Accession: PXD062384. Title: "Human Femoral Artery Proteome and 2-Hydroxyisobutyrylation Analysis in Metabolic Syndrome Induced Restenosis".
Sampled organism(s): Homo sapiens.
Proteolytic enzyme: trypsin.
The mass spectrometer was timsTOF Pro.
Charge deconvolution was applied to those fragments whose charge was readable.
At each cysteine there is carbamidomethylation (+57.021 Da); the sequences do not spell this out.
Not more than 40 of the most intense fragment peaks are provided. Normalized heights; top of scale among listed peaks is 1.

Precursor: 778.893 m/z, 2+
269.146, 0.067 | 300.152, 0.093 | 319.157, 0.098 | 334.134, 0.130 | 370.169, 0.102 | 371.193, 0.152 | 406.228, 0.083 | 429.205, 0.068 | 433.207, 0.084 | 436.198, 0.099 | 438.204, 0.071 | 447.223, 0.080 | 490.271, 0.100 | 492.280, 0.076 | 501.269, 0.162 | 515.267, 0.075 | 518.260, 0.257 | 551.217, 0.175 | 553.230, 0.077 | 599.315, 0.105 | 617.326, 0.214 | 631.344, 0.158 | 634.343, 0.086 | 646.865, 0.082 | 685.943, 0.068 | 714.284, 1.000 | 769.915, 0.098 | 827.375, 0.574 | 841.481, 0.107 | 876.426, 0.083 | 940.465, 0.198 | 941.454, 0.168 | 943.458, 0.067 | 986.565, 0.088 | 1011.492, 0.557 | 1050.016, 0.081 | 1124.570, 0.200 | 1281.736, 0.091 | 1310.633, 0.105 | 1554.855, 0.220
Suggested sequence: VFGELAILYN[+0.9840]CTR
Confidence: 0.99
Theoretical neutral mass: 1555.7705 Da
Matched intensity: 57%
Cleavages seen: 8 of 12
Source protein: cGMP-dependent protein kinase 1 (PRKG1, Q13976)
Taxon: Homo sapiens
Stretches of unproven order: V1-F2, G3-E4, C11-R13
Fragment assignments:
* 300.152 = internal-GEL
* 371.193 = internal-GELA
* 433.207 = b(4)
* 436.198 = y(3)
* 447.223 = internal-FGEL
* 551.217 = y(4)
* 599.315 = b(6)-H2O
* 617.326 = b(6)
* 714.284 = y(5)
* 827.375 = y(6)
* 940.465 = y(7)
* 1011.492 = y(8)
* 1124.570 = y(9)
* 1310.633 = y(11)